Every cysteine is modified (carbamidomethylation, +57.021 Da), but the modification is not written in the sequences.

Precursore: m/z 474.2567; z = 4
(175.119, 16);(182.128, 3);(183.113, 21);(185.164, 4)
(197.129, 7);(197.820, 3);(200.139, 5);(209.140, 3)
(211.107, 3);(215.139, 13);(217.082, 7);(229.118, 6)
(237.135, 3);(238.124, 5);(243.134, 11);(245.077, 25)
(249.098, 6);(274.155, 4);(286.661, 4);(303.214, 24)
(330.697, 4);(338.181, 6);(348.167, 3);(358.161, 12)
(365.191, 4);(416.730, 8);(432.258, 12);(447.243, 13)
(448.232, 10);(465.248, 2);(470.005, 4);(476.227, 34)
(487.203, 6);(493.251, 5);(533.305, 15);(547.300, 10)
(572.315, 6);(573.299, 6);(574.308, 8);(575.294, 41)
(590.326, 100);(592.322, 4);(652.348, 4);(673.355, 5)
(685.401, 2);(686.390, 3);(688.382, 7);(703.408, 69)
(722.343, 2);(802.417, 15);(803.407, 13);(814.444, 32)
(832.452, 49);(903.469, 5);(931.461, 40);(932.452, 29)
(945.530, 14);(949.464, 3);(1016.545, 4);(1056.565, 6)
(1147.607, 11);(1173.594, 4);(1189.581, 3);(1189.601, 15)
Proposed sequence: QVQHVIDEIELGTEKR, 0.99
Calculated mass: 1892.9956 Da
Precursor mass error: +1.1 ppm
Intensity explained: 85%
Protein match: Uncharacterized protein (SMACR_08935, A0A8S8ZPW9)
Protein positions: 492-507
Species: Sordaria macrospora
Precursor neutral mass: 1892.998 Da
Interpreted peaks:
175.119: y1
200.139: a2
209.140: int(HV-CO)
211.107: b2-NH3
215.139: int(EI-CO)
217.082: int(DE-CO)
229.118: int(ID)
237.135: int(HV)
238.124: b4-H2O++
243.134: int(EI)
245.077: int(DE)
286.661: y5-H2O++
303.214: y2
338.181: b3-H2O
358.161: int(IDE)
365.191: int(VQH)
416.730: y7++
432.258: y3
465.248: int(HVID)
470.005: precursor-NH3++++
476.227: b4-NH3
487.203: int(DEIE)
493.251: b4
533.305: y4
572.315: y5-H2O
573.299: y5-NH3
574.308: b5-H2O
575.294: b5-NH3
590.326: y5
592.322: b5
685.401: y6-H2O
686.390: y6-NH3
688.382: b6-NH3
703.408: y6
802.417: b7-H2O
803.407: b7-NH3
814.444: y7-H2O
832.452: y7
931.461: b8-H2O
932.452: b8-NH3
945.530: y8
949.464: b8
1056.565: y9-H2O
1173.594: b10-H2O
1189.601: y10

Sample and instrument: Derived from Sordaria macrospora. Conditions of this sample: strain: R19027 (wild type); genotype: wild type; genome: PRJNA391581; material: mycelium; time: 7 days; medium: BMM liquid medium; method: trypsin digestion, pH 8. For digestion, trypsin was used.